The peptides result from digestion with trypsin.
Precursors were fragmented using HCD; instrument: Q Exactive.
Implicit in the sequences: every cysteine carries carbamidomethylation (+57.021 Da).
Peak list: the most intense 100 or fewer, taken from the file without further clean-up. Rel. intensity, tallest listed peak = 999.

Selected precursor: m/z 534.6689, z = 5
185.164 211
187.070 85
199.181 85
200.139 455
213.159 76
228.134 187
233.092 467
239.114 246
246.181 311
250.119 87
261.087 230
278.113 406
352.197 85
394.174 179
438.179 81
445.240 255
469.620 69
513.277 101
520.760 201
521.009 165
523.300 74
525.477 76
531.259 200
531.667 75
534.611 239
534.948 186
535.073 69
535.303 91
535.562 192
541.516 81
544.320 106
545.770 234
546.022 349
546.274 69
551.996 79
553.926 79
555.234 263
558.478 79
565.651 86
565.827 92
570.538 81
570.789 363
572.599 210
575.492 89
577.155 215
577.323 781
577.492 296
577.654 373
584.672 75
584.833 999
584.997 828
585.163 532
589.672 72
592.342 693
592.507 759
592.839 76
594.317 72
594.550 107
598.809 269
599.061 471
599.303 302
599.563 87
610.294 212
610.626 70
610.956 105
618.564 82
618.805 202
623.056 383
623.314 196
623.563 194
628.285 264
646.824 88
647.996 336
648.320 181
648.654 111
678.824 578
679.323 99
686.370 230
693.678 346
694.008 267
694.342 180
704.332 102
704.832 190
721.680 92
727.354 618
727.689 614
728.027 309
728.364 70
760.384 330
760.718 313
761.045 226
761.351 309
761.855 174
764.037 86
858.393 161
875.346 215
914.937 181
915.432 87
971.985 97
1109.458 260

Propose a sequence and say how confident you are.
- YNLVTHILGHNGIKPHSCPHCSK [99%]

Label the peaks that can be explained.
- y3, 394.17
- y5, 628.29
- y7, 875.35
- y7++, 438.18
- y9, 1109.46
- y9++, 555.23
- y12++, 704.33
- y13++, 761.35
- y15++, 858.39
- y15+++, 572.60
- y16++, 914.94
- y16+++, 610.29
- y17+++, 648.00
- y18+++, 693.68
- y19+++, 727.35
- y20+++, 760.38
- b2, 278.11
- b2-NH3, 261.09
- b11-NH3++, 623.31
- a2, 250.12
- prec-NH3^5, 531.26
- internal THI, 352.20
- y16+++ M+1, 610.63
- y16+++ M+2, 610.96
- y18+++ M+1, 694.01
- y18+++ M+2, 694.34
- y19+++ M+1, 727.69
- y19+++ M+2, 728.03
- y19+++ M+3, 728.36
- y20+++ M+1, 760.72
- y13++ M+1, 761.86
- y16++ M+1, 915.43